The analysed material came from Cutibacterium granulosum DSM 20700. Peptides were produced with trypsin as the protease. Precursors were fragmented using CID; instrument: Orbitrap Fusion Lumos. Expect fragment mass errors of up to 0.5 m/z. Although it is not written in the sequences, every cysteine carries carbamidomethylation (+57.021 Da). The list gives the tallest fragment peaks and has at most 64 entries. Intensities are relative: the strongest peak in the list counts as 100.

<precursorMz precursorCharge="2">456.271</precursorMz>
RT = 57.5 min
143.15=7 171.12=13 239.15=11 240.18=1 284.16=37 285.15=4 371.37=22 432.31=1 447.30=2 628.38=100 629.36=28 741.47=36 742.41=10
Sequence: GILPVHLY 0.80
Precursor neutral mass: 910.527 Da
Annotation:
* 432.31 = y3
* 628.38 = y5
* 741.47 = y6
* 371.37 = y6++
* 171.12 = b2
* 284.16 = b3
* 143.15 = a2
* 629.36 = y5 13C
* 742.41 = y6 13C